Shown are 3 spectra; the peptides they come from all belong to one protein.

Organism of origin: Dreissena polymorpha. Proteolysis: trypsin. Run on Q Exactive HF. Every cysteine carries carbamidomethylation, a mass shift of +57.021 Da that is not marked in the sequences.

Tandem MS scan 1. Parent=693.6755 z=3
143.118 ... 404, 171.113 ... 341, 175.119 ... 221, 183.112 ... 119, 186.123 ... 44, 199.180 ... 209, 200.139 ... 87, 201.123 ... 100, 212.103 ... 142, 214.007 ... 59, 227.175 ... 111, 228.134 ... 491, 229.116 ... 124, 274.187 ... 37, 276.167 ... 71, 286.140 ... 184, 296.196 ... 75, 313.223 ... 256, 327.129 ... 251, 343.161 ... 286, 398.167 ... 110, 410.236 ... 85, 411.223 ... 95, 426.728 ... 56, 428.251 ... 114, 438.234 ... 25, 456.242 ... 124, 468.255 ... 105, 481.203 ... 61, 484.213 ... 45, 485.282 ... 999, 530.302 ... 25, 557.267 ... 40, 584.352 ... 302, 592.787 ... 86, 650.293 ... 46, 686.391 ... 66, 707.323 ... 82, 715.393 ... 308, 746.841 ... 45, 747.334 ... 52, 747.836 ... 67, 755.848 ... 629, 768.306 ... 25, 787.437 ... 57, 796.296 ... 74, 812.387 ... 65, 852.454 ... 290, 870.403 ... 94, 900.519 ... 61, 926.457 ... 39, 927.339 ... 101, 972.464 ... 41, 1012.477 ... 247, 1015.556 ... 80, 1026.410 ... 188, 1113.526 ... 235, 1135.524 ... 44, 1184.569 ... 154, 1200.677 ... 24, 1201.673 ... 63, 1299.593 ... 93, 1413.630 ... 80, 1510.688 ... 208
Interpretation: LGGIDLPNDATCHMVPNVR
Conf.: confident
Alternatives: none
Ions assigned: 143.12 (a2) | 171.11 (b2) | 175.12 (y1) | 200.14 (a3) | 201.12 (internal ID-CO) | 212.10 (internal PN) | 228.13 (b3) | 229.12 (internal ID) | 274.19 (y2) | 286.14 (internal GID) | 327.13 (internal PND) | 343.16 (internal GGID) | 398.17 (internal PNDA) | 410.24 (internal VPNV) | 426.73 (y7^2) | 428.25 (a5) | 438.23 (b5-H2O) | 456.24 (b5) | 468.26 (y4-NH3) | 485.28 (y4) | 557.27 (y9^2) | 584.35 (y5) | 592.79 (y10^2) | 650.29 (y11^2) | 707.32 (y12^2) | 715.39 (y6) | 746.84 (y13-H2O^2) | 747.33 (y13-NH3^2) | 747.84 (y13-NH3^2 iso1) | 755.85 (y13^2) | 812.39 (y14^2) | 852.45 (y7) | 926.46 (y16^2) | 1012.48 (y8) | 1113.53 (y9) | 1184.57 (y10) | 1299.59 (y11) | 1413.63 (y12) | 1510.69 (y13)
Further peaks fit a co-eluting peptide: LLVGSEDYGKDLTGVQNLR, 3+, precursor 693.04. Ions: 227.18 (b2) | 530.30 (y4) | 686.39 (y6) | 787.44 (y7) | 1015.56 (y9) | 1200.68 (y11)

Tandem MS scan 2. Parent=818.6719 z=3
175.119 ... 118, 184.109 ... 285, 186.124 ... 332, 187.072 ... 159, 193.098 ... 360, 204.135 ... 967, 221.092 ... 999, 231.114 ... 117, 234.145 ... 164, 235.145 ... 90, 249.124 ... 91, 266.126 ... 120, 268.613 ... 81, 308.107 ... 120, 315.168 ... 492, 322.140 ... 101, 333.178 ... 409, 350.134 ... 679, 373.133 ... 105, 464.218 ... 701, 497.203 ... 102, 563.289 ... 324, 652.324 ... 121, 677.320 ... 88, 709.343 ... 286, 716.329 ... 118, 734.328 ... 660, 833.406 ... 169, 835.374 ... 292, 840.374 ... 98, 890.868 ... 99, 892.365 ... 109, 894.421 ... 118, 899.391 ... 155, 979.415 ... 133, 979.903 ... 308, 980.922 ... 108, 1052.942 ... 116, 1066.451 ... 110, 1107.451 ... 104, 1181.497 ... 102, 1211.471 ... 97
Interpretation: YGEFCQCSRAEGDTTEVMEGK
Conf.: confident
Alternatives: none
Ions assigned: 186.12 (y2-H2O) | 187.07 (internal GE) | 193.10 (a2) | 204.14 (y2) | 221.09 (b2) | 231.11 (internal VM) | 308.11 (internal FC) | 315.17 (y3-H2O) | 322.14 (a3) | 333.18 (y3) | 350.13 (b3) | 373.13 (internal AEGD) | 464.22 (y4) | 497.20 (b4) | 563.29 (y5) | 890.87 (y16-NH3^2) | 894.42 (y8) | 899.39 (y16^2) | 979.42 (y17^2) | 1052.94 (y18^2)

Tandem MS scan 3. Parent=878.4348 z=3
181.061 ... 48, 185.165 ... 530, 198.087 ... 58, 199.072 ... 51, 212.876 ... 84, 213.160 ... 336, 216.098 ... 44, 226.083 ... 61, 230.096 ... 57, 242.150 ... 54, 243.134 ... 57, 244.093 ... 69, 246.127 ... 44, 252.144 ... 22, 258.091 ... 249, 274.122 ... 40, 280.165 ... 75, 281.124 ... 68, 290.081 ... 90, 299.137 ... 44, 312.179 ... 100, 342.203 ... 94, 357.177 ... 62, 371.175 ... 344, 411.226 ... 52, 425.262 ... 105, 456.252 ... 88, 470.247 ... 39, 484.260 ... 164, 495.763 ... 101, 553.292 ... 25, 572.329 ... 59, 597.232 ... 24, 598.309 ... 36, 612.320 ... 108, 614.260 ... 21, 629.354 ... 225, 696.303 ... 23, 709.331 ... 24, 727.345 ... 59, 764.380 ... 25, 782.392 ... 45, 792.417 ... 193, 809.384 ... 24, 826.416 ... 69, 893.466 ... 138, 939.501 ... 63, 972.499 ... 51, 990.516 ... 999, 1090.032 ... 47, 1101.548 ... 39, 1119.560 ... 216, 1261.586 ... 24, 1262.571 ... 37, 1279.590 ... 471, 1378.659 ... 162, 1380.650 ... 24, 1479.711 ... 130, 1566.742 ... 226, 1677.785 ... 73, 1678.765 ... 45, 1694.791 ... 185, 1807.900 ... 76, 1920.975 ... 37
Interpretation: VLENPCLIQSTVCEPTYGFIHR
Conf.: confident
Alternatives: none
Ions assigned: 185.17 (a2) | 198.09 (internal QS-H2O) | 213.16 (b2) | 216.10 (internal QS) | 226.08 (internal EN-H2O) | 230.10 (internal PC-CO) | 242.15 (internal IQ) | 243.13 (internal LE) | 244.09 (internal EN) | 246.13 (internal CL-CO) | 258.09 (internal PC) | 274.12 (internal CL) | 290.08 (internal CE) | 312.18 (y2) | 342.20 (b3) | 357.18 (internal LEN) | 371.18 (internal PCL) | 425.26 (y3) | 456.25 (b4) | 484.26 (internal PCLI) | 495.76 (y8^2) | 553.29 (b5) | 572.33 (y4) | 612.32 (y5-NH3) | 629.35 (y5) | 696.30 (b6-NH3) | 792.42 (y6) | 809.38 (b7-NH3) | 826.42 (b7) | 893.47 (y7) | 939.50 (b8) | 972.50 (y8-H2O) | 990.52 (y8) | 1101.55 (y9-H2O) | 1119.56 (y9) | 1261.59 (y10-H2O) | 1262.57 (y10-NH3) | 1279.59 (y10) | 1378.66 (y11) | 1479.71 (y12) | 1566.74 (y13) | 1677.79 (y14-NH3) | 1694.79 (y14) | 1807.90 (y15) | 1920.98 (y16)

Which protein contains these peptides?
Integrin beta (DPMN_058430, A0A9D4C1R3).

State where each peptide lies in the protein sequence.
VLENPCLIQSTVCEPTYGFIHR (184-205), LGGIDLPNDATCHMVPNVR (274-292), YGEFCQCSRAEGDTTEVMEGK (497-517).

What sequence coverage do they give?
62 of 519 residues covered (12%).